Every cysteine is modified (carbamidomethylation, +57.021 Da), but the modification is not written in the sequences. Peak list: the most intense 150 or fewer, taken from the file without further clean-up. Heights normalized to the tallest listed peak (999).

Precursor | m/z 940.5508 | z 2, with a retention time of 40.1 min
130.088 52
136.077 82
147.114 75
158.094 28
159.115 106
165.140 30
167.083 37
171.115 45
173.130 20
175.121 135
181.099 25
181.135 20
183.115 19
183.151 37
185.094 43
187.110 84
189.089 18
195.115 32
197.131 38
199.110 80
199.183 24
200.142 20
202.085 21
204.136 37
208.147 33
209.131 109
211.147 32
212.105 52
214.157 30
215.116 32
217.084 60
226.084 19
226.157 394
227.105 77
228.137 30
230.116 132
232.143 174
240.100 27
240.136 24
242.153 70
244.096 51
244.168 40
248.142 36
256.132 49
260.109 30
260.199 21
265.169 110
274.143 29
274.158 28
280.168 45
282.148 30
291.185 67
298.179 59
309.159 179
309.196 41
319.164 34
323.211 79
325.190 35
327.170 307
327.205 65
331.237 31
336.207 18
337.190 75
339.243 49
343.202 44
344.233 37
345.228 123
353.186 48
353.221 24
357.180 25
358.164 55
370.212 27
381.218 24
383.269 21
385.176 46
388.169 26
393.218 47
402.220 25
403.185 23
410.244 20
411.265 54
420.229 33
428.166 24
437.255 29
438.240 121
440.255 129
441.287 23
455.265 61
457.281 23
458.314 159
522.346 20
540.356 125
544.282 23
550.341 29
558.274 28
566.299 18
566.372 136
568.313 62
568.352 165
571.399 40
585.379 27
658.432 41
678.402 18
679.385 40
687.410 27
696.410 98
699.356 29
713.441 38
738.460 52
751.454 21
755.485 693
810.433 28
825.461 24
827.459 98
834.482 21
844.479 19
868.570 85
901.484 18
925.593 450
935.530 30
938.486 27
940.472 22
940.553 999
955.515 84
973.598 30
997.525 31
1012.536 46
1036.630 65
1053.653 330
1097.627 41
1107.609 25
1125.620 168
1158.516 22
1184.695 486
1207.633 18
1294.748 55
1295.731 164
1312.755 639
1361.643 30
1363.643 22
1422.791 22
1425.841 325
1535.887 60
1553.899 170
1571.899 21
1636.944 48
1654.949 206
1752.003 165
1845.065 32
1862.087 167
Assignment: KPTQIQMQGLPSILLGR
Confidence in the match: 0.90
Mods: none
Formula: C83H146N24O23S
Bond coverage: 16 of 16
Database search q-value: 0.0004
Protein: RNA helicase (PF3D7_0527900, A0A5K1K8X8)
Protein positions: 239-255
Organism: Plasmodium falciparum
Residues whose order the peaks leave open: none
Explained peaks:
158.094	y1-NH3
167.083	internal PS-H2O
171.115	internal GL
175.121	y1
181.099	internal PT-H2O
183.151	internal LP-CO
185.094	internal PS
199.110	internal PT
208.147	b2-H2O
209.131	b2-NH3
211.147	internal LP
212.105	internal TQ-H2O
214.157	internal QI-CO
215.116	y2-NH3
226.157	b2
230.116	internal TQ
232.143	y2
242.153	internal QI
260.109	internal QM
280.168	internal LPS-H2O
298.179	internal LPS
309.159	internal PTQ-H2O
309.196	b3-H2O
325.190	internal TQI-H2O
327.170	internal PTQ
327.205	b3
343.202	internal TQI
345.228	y3
370.212	internal QIQ
388.169	internal QMQ
411.265	internal LPSI
437.255	b4-H2O
438.240	b4-NH3
440.255	internal PTQI
441.287	y4-NH3
455.265	b4
458.314	y4
540.356	a5
550.341	b5-H2O
568.313	internal PTQIQ
568.352	b5
571.399	y5
658.432	y6
678.402	b6-H2O
679.385	b6-NH3
696.410	b6
699.356	internal PTQIQM
738.460	y7-NH3
755.485	y7
810.433	b7-NH3
827.459	b7
868.570	y8
925.593	y9
938.486	b8-NH3
940.553	precursor++
955.515	b8
1012.536	b9
1036.630	y10-NH3
1053.653	y10
1097.627	a10
1107.609	b10-H2O
1125.620	b10
1184.695	y11
1294.748	y12-H2O
1295.731	y12-NH3
1312.755	y12
1422.791	b13
1425.841	y13
1535.887	b14
1553.899	y14
1636.944	y15-H2O
1654.949	y15
1752.003	y16
Probable second peptide in the scan: IEDAGGECLTFDQLALK (2+, m/z 940.47): y1 147.114, y2 260.199, y3 331.237, b3 358.164, y6 687.410, y7 834.482, y8 935.530

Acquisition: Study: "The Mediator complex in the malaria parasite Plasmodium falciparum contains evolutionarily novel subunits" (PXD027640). This one is from Plasmodium falciparum 3D7. Conditions of this sample: strain: 3D7; genotype: PfMed31 HA-tagged; treatment: bait: PfMed31-HA. For digestion, trypsin was used. Source instrument: Q Exactive.